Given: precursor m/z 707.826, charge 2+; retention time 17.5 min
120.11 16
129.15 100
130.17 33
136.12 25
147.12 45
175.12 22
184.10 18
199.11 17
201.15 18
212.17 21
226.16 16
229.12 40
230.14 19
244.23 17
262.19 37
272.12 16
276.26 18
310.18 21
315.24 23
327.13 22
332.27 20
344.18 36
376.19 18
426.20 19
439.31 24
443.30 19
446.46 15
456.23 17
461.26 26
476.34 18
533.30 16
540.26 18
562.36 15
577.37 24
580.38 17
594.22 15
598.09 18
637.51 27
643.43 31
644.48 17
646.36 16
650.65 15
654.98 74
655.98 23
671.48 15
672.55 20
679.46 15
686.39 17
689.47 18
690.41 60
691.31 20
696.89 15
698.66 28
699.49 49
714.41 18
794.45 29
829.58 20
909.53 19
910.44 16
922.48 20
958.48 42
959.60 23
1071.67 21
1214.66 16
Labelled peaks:
| m/z | ion |
|---|---|
| 129.15 | y1-18 |
| 147.12 | y1 |
| 201.15 | a2 |
| 212.17 | b2-17 |
| 229.12 | b2 |
| 262.19 | y2 |
| 327.13 | b3-17 |
| 344.18 | b3 |
| 439.31 | b4-18 |
| 476.34 | y4 |
| 577.37 | y5 |
| 714.41 | y6 |
| 829.58 | y7 |
| 922.48 | b8-17 |
| 958.48 | y8 |
| 959.60 | y8 iso1 |
| 1071.67 | y9 |
Peptide call: NNDIEDHTTIDK
Reliability: 99%
Monoisotopic mass: 1413.6372 Da | Explained intensity: 34% | Cleavages seen: 9 of 11 | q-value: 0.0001 | Taxon: Exaiptasia diaphana | Precursor neutral mass: 1413.637 Da

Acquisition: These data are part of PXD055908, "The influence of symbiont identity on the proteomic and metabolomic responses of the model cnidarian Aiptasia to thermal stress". Derived from Exaiptasia diaphana. Sample conditions: material: host tissue fraction (symbionts removed). The proteins were cleaved with trypsin. How were the spectra acquired? On Orbitrap Fusion Lumos, using HCD. Low-resolution MS/MS; allow 0.5 m/z on fragment masses.